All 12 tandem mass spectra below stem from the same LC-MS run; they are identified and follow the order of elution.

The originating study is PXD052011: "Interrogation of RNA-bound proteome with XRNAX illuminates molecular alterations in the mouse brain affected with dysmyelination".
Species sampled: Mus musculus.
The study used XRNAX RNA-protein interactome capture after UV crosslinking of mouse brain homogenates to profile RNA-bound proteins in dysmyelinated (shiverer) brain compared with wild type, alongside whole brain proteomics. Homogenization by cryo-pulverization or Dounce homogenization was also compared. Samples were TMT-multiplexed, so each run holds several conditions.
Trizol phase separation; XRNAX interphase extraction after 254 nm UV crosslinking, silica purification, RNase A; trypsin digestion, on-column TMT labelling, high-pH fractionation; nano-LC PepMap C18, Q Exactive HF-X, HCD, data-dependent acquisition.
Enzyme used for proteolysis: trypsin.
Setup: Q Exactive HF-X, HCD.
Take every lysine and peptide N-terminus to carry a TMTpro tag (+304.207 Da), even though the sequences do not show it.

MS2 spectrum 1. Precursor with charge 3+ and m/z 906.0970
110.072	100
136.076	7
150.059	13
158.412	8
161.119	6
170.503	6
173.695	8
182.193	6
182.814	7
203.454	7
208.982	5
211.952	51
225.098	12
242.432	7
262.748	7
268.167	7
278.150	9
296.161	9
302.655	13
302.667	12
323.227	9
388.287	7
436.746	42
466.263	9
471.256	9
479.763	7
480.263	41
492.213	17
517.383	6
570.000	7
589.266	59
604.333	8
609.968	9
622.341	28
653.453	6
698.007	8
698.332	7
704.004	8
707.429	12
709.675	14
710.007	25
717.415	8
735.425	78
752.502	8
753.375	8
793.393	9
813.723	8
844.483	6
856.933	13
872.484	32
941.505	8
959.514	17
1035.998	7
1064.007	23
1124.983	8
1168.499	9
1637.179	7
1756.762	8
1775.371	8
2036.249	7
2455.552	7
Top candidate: ETSLHSPSNTSASHSQGGGPPTSGM selected as M+1
Match confidence: high
Explained intensity: 60%
Bond coverage: 7 of 24
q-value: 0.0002
Source protein: Synaptophysin-like protein 1 (Sypl1, O09117)
Position in protein: 237-261
Taxon: Mus musculus
Stretches of unproven order: E1-S3, P7-G19, P21-G24
What each peak is:
110.072,imm H
150.059,y(1)
225.098,internal-HS
278.150,internal-PPT-H2O
296.161,internal-PPT
436.746,b(5)^2+
471.256,b(6)-H2O^2+
480.263,b(6)^2+
492.213,y(5)
589.266,y(6)
604.333,b(3)-H2O
622.341,b(3)
707.429,a(4)
717.415,b(4)-H2O
735.425,b(4)
793.393,b(13)-H2O^2+
844.483,a(5)
872.484,b(5)
941.505,b(6)-H2O
959.514,b(6)
1064.007,b(19)^2+
1756.762,y(19)

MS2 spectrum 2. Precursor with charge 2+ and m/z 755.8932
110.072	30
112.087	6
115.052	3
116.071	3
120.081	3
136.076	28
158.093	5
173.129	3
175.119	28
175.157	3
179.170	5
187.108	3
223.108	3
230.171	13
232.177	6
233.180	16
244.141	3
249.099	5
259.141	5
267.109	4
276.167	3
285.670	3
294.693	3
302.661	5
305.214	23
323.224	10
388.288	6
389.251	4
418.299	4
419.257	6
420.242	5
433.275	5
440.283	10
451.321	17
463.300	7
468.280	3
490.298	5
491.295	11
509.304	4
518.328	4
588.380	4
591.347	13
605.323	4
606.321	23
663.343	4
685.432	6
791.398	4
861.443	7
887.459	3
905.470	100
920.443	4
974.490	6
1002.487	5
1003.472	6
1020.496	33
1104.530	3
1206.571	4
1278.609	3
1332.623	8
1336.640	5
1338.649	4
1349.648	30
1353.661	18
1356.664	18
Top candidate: WN(+0.98)GQETTLTR
Match confidence: very high
Explained intensity: 46%
Bond coverage: 9 of 9
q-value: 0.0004
Source protein: Fatty acid-binding protein, heart (Fabp3, P11404)
Position in protein: 98-107
Taxon: Mus musculus
Stretches of unproven order: none
What each peak is:
112.087,imm R-NH3
158.093,y(1)-NH3
175.119,y(1)
259.141,y(2)-NH3
276.167,y(2)
305.214,cleaved tag
389.251,y(3)
463.300,a(1)
490.298,y(4)
491.295,b(1)
591.347,y(5)
606.321,b(2)
663.343,b(3)
791.398,b(4)
887.459,y(8)-H2O
905.470,y(8)
920.443,b(5)
1002.487,y(9)-H2O
1020.496,y(9)
1104.530,b(7)-H2O

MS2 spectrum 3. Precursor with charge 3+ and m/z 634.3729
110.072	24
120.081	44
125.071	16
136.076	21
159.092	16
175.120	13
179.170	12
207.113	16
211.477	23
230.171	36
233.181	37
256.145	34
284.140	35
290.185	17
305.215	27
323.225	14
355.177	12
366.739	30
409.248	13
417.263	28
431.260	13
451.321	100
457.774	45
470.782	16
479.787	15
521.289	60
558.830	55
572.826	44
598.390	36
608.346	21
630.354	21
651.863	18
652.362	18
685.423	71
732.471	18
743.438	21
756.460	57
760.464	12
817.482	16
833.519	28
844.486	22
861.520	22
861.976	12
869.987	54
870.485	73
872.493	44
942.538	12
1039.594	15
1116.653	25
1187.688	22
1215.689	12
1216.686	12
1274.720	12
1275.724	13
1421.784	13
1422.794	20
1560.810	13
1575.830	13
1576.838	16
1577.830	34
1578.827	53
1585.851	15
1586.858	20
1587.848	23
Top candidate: REGITPWASFK selected as M+1
Match confidence: very high
Explained intensity: 44%
Bond coverage: 7 of 10
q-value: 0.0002
Source protein: A-kinase anchor protein 12 (Akap12, Q9WTQ5)
Position in protein: 590-600
Taxon: Mus musculus
Stretches of unproven order: R1-I4
What each peak is:
120.081,imm F
159.092,imm W
305.215,cleaved tag
355.177,internal-PWA
431.260,b(5)^2+
451.321,y(1)
470.782,b(6)-H2O^2+
479.787,b(6)^2+
572.826,b(7)^2+
598.390,y(2)
608.346,b(8)^2+
630.354,b(3)-NH3
651.863,b(9)^2+
652.362,b(9)^2+ isotope
685.423,y(3)
732.471,a(4)
743.438,b(4)-NH3
756.460,y(4)
760.464,b(4)
833.519,a(5)
844.486,b(5)-NH3
861.520,b(5)
942.538,y(5)
1039.594,y(6)
1187.688,a(8)
1215.689,b(8)
1216.686,b(8) isotope
1421.784,y(10)-H2O
1422.794,y(10)-H2O isotope

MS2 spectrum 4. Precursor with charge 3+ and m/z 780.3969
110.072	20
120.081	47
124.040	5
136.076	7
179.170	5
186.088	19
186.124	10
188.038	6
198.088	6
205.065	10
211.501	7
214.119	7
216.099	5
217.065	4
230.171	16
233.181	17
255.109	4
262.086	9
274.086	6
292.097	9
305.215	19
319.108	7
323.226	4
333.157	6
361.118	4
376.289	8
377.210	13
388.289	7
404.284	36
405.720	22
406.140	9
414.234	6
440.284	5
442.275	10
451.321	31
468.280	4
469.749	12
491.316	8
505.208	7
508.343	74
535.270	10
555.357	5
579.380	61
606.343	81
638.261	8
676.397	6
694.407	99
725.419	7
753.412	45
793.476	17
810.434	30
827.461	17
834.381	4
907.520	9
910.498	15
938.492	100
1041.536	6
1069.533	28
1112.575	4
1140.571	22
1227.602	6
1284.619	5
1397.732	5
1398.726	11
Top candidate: VSDFGQMASGM(+15.99)NVDAGK selected as M+1
Match confidence: very high
Explained intensity: 78%
Bond coverage: 16 of 16
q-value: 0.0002
Source protein: Microtubule-associated protein 2 (Map2, P20357)
Position in protein: 1056-1072
Taxon: Mus musculus
Stretches of unproven order: none
What each peak is:
120.081,imm F
186.088,internal-GQ
186.124,internal-NV-CO
198.088,internal-ASG-H2O
205.065,internal-GM(+15.99)
214.119,internal-NV
216.099,internal-ASG
262.086,internal-M(+15.99)N
274.086,internal-SGM(+15.99)-H2O
292.097,internal-SGM(+15.99)
305.215,cleaved tag
319.108,internal-GM(+15.99)N
333.157,internal-FGQ
376.289,a(1)
404.284,b(1)
406.140,internal-SGM(+15.99)N
451.321,y(1)
491.316,b(2)
508.343,y(2)
579.380,y(3)
606.343,b(3)
676.397,y(4)-H2O
694.407,y(4)
725.419,a(4)
753.412,b(4)
793.476,y(5)
810.434,b(5)
907.520,y(6)
910.498,a(6)
938.492,b(6)
1041.536,a(7)
1069.533,b(7)
1112.575,a(8)
1140.571,b(8)
1227.602,b(9)
1284.619,b(10)

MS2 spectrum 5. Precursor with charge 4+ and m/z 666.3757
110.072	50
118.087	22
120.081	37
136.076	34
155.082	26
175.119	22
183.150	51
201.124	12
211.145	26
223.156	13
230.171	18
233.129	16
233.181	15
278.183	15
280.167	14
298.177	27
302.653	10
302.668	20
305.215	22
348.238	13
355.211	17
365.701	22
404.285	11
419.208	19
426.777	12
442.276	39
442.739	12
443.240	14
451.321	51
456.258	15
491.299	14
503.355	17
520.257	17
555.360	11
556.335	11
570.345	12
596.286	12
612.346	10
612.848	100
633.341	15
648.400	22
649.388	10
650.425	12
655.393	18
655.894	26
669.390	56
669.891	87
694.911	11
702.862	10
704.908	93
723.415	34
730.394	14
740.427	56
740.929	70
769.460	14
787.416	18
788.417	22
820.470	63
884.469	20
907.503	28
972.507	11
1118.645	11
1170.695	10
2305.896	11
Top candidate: KDEWGLAAPISPGPLTPM(+15.99)R selected as M+2
Match confidence: high
Explained intensity: 56%
Bond coverage: 13 of 18
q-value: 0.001
Source protein: Microtubule-associated protein 2 (Map2, P20357)
Position in protein: 273-291
Taxon: Mus musculus
Stretches of unproven order: K1-D2, W4-G5, P9-S11, P17-M18
What each peak is:
175.119,y(1)
280.167,internal-PIS-H2O
298.177,internal-PIS
305.215,cleaved tag
355.211,y(3)-CH4SO
365.701,y(6)^2+
419.208,y(3)
426.777,b(2)^2+
442.739,y(8)^2+
443.240,y(8)^2+ isotope
456.258,y(4)-CH4SO
491.299,b(3)^2+
520.257,y(4)
612.848,b(5)^2+
633.341,y(5)
669.390,b(6)^2+
669.891,b(6)^2+ isotope
704.908,b(7)^2+
723.415,y(7)-CH4SO
730.394,y(6)
740.427,b(8)^2+
740.929,b(8)^2+ isotope
787.416,y(7)
788.417,y(7) isotope
820.470,y(8)-CH4SO
884.469,y(8)
907.503,y(9)-CH4SO

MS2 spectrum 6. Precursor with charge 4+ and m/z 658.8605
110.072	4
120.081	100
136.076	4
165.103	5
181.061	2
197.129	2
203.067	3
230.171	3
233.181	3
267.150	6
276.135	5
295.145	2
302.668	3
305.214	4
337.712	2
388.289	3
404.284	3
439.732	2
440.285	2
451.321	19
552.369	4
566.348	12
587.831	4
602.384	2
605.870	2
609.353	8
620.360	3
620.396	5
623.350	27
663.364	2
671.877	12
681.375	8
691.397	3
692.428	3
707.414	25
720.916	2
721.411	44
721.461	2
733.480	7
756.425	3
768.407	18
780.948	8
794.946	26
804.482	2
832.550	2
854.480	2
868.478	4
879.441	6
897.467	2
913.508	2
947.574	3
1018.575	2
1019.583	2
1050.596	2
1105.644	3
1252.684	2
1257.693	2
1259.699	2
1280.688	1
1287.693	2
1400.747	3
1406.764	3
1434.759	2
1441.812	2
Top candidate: VSEGPRPFAPVFFQSDDK selected as M+1
Match confidence: very high
Explained intensity: 70%
Bond coverage: 12 of 17
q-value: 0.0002
Source protein: Microtubule-associated protein 2 (Map2, P20357)
Position in protein: 332-349
Taxon: Mus musculus
Stretches of unproven order: S2-E3, G4-F8
What each peak is:
120.081,imm F
197.129,internal-PV
203.067,internal-SD
267.150,internal-FF-CO
276.135,internal-FQ
295.145,internal-FF
305.214,cleaved tag
404.284,b(1)
439.732,y(5)-H2O^2+
451.321,y(1)
566.348,y(2)
587.831,b(8)^2+
620.360,b(3)
623.350,b(9)^2+
663.364,y(3)-H2O
671.877,b(10)^2+
681.375,y(3)
721.411,b(11)^2+
756.425,b(5)-H2O
768.407,y(4)
794.946,b(12)^2+
868.478,b(13)^2+
879.441,y(5)-NH3
913.508,b(6)-NH3
1441.812,b(11)

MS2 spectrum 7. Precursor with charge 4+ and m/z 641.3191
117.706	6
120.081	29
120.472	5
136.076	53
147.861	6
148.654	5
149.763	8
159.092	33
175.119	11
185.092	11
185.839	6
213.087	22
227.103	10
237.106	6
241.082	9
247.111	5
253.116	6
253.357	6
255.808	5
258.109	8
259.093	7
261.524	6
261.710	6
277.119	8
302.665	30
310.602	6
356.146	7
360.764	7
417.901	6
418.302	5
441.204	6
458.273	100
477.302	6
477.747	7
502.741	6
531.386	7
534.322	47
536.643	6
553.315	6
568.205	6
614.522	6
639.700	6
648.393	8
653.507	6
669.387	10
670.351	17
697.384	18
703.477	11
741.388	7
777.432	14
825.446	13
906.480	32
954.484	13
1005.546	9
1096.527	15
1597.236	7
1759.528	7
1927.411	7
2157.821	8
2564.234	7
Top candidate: ATGYQELPDWPEEAPDPSVR selected as M+1
Match confidence: very high
Explained intensity: 55%
Bond coverage: 10 of 19
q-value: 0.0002
Source protein: AP-3 complex subunit beta-2 (Ap3b2, Q9JME5)
Position in protein: 635-654
Taxon: Mus musculus
Stretches of unproven order: A1-T2, L7-W10, P11-E13, P15-D16, P17-V19
What each peak is:
136.076,imm Y
159.092,imm W
175.119,y(1)
185.092,internal-PS
213.087,internal-PD
227.103,internal-PE
241.082,internal-EE-H2O
258.109,internal-QE
259.093,internal-EE
356.146,internal-PEE
458.273,y(4)
477.302,b(2)
534.322,b(3)
669.387,a(4)
670.351,y(6)
697.384,b(4)
741.388,y(7)
825.446,b(5)
954.484,b(6)
1096.527,y(10)

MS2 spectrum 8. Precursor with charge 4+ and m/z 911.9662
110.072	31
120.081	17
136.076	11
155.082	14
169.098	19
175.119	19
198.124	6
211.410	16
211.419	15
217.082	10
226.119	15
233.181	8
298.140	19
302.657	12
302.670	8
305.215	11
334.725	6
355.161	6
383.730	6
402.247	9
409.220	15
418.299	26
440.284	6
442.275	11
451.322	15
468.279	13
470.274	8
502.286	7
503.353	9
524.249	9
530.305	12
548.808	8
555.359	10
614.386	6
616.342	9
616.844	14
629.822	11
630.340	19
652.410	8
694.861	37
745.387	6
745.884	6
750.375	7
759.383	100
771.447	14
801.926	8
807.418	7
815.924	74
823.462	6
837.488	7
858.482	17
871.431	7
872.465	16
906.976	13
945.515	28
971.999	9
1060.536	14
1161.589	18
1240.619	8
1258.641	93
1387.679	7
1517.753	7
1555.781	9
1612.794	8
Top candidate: LPHNATTGYEELLSEAGPAEPTDSSGALQGGLR selected as M+2
Match confidence: very high
Explained intensity: 75%
Bond coverage: 22 of 32
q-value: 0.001
Source protein: Protein bassoon (Bsn, O88737)
Position in protein: 907-939
Taxon: Mus musculus
Stretches of unproven order: P2-H3, T6-G8, S14-A16, P18-A19, G26-L28, G30-L32
What each peak is:
110.072,imm H
136.076,imm Y
155.082,internal-GP
169.098,internal-PA
175.119,y(1)
217.082,internal-SE
226.119,internal-AGP
298.140,internal-PAE
305.215,cleaved tag
355.161,internal-EAGP
383.730,b(4)^2+
402.247,y(4)
418.299,b(1)
530.305,y(5)
548.808,b(8)^2+
629.822,y(13)^2+
630.340,b(9)^2+
652.410,b(3)
694.861,b(10)^2+
750.375,b(11)-H2O^2+
759.383,b(11)^2+
771.447,y(8)
807.418,b(12)-NH3^2+
815.924,b(12)^2+
837.488,b(5)
858.482,y(9)
872.465,b(13)^2+
906.976,b(14)-H2O^2+
945.515,y(10)
971.999,b(15)-NH3^2+
1060.536,y(11)
1161.589,y(12)
1240.619,y(13)-H2O
1258.641,y(13)
1387.679,y(14)
1517.753,b(11)
1555.781,y(16)
1612.794,y(17)

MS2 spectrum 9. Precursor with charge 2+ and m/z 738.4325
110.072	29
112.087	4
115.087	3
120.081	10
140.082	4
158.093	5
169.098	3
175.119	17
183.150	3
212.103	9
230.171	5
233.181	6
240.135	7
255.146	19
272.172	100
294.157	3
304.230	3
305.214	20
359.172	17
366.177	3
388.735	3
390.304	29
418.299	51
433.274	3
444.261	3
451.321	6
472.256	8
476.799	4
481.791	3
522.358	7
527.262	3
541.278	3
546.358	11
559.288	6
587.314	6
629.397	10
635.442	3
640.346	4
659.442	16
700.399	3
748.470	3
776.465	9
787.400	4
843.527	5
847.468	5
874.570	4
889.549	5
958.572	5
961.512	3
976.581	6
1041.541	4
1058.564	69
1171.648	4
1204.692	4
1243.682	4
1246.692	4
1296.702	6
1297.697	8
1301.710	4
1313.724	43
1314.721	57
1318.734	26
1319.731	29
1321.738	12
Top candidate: LPNFLSVEPR
Match confidence: very high
Explained intensity: 55%
Bond coverage: 8 of 9
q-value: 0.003
Source protein: RNA polymerase-associated protein LEO1 (Leo1, Q5XJE5)
Position in protein: 379-388
Taxon: Mus musculus
Stretches of unproven order: V7-E8
What each peak is:
112.087,imm R-NH3
120.081,imm F
158.093,y(1)-NH3
175.119,y(1)
212.103,internal-PN
255.146,y(2)-NH3
272.172,y(2)
305.214,cleaved tag
359.172,internal-PNF
390.304,a(1)
418.299,b(1)
472.256,y(8)-H2O^2+
559.288,internal-PNFLS
587.314,y(5)
629.397,b(3)
700.399,y(6)
748.470,a(4)
776.465,b(4)
847.468,y(7)
889.549,b(5)
958.572,b(6)-H2O
961.512,y(8)
976.581,b(6)
1041.541,y(9)-NH3
1058.564,y(9)
1204.692,b(8)

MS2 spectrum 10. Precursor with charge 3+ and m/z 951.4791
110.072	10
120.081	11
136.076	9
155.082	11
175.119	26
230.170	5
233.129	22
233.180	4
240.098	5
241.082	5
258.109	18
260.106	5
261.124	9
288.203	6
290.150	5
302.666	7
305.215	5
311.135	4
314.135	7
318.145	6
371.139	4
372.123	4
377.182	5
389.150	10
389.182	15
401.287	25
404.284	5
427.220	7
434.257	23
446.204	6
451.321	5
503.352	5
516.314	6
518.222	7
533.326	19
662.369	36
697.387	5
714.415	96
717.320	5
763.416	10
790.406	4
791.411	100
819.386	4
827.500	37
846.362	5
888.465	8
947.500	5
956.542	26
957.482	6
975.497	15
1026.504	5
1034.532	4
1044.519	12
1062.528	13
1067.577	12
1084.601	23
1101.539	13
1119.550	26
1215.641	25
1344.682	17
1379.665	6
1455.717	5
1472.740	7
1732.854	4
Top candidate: EVEEPSSGPYQEMQELPTDLLR selected as M+1
Match confidence: very high
Explained intensity: 89%
Bond coverage: 19 of 21
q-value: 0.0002
Source protein: Retrotransposon-like protein 1 (Rtl1, Q7M732)
Taxon: Mus musculus
Stretches of unproven order: P9-Y10, P17-T18
What each peak is:
136.076,imm Y
155.082,internal-GP
175.119,y(1)
233.129,internal-PY-CO
240.098,internal-QE-H2O
258.109,internal-QE
260.106,internal-MQ
261.124,internal-PY
288.203,y(2)
305.215,cleaved tag
314.135,internal-EPS
318.145,internal-GPY
371.139,internal-QEM-H2O
389.150,internal-QEM
389.182,internal-PYQ
401.287,y(3)
427.220,internal-LPTD
434.257,b(1)
446.204,internal-GPYQ
516.314,y(4)
518.222,internal-PYQE
533.326,b(2)
662.369,b(3)
697.387,y(6)-NH3
714.415,y(6)
763.416,a(4)
791.411,b(4)
827.500,y(7)
888.465,b(5)
947.500,a(6)
956.542,y(8)
957.482,b(6)-H2O
975.497,b(6)
1034.532,a(7)
1044.519,b(7)-H2O
1062.528,b(7)
1067.577,y(9)-NH3
1084.601,y(9)
1101.539,b(8)-H2O
1119.550,b(8)
1215.641,y(10)
1344.682,y(11)
1379.665,b(10)
1455.717,y(12)-NH3
1472.740,y(12)
1732.854,y(14)

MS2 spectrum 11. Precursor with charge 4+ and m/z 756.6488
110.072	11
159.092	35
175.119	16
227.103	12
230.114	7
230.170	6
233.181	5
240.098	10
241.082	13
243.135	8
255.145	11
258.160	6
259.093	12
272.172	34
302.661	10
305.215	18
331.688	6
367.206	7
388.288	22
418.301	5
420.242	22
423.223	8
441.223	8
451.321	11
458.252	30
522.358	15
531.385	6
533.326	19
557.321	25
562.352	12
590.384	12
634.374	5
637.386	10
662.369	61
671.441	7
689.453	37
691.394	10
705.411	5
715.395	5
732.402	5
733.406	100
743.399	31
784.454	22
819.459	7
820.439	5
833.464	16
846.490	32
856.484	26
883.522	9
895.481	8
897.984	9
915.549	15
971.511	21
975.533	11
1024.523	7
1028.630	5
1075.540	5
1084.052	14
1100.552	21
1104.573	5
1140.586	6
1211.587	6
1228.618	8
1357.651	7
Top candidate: DLEALEEEKEQEDLWVWPR selected as M+1
Match confidence: very high
Explained intensity: 72%
Bond coverage: 18 of 18
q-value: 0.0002
Source protein: Brevican core protein (Bcan, Q61361)
Position in protein: 456-474
Taxon: Mus musculus
Stretches of unproven order: none
What each peak is:
159.092,imm W
175.119,y(1)
241.082,internal-EE-H2O
243.135,internal-LE
255.145,y(2)-NH3
259.093,internal-EE
272.172,y(2)
305.215,cleaved tag
420.242,b(1)
441.223,y(3)-NH3
458.252,y(3)
533.326,b(2)
557.321,y(4)
562.352,internal-EK
634.374,a(3)
662.369,b(3)
691.394,internal-EEK
705.411,a(4)
715.395,b(4)-H2O
733.406,b(4)
743.399,y(5)
819.459,internal-EKEQ
820.439,internal-EEEK
833.464,b(9)^2+
846.490,b(5)
856.484,y(6)
895.481,y(11)^2+
897.984,b(10)^2+
971.511,y(7)
975.533,b(6)
1024.523,y(13)^2+
1075.540,b(13)-NH3^2+
1084.052,b(13)^2+
1100.552,y(8)
1104.573,b(7)
1140.586,b(14)^2+
1211.587,y(9)-NH3
1228.618,y(9)
1357.651,y(10)

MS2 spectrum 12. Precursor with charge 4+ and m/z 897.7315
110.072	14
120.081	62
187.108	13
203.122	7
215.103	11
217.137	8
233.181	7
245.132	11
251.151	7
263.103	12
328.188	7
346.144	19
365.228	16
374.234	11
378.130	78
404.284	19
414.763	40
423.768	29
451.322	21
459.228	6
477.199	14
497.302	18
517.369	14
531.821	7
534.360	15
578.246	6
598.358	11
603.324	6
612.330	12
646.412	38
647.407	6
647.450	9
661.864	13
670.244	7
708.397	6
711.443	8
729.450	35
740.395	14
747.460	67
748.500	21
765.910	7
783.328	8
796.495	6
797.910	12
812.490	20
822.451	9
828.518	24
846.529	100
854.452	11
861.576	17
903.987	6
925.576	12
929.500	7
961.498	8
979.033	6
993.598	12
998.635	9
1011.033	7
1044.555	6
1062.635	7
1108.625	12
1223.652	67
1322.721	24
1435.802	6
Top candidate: VLETVFDDVIMVDVLDSGDSAHLTLM(+15.99)K selected as M+1
Match confidence: very high
Explained intensity: 80%
Bond coverage: 22 of 26
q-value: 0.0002
Source protein: Glycogenin-1 (Gyg1, Q9R062)
Position in protein: 50-76
Taxon: Mus musculus
Stretches of unproven order: S17-A21
What each peak is:
110.072,imm H
120.081,imm F
187.108,internal-DV-CO
215.103,internal-DV
217.137,internal-IM-CO
245.132,internal-IM
251.151,internal-HL
263.103,internal-FD
328.188,internal-DVI
346.144,internal-MVD
378.130,internal-FDD
404.284,b(1)
451.322,y(1)
459.228,internal-DVIM
477.199,internal-VFDD
517.369,b(2)
531.821,y(6)^2+
534.360,y(2)-CH4SO
598.358,y(2)
646.412,b(3)
708.397,y(11)-CH4SO^2+
711.443,y(3)
729.450,b(4)-H2O
740.395,y(11)^2+
747.460,b(4)
765.910,y(12)-CH4SO^2+
797.910,y(12)^2+
812.490,y(4)
822.451,y(13)-CH4SO^2+
828.518,b(5)-H2O
846.529,b(5)
854.452,y(13)^2+
861.576,y(5)-CH4SO
903.987,y(14)^2+
925.576,y(5)
929.500,y(15)-CH4SO^2+
961.498,y(15)^2+
979.033,y(16)-CH4SO^2+
993.598,b(6)
998.635,y(6)-CH4SO
1011.033,y(16)^2+
1062.635,y(6)
1108.625,b(7)
1223.652,b(8)
1322.721,b(9)
1435.802,b(10)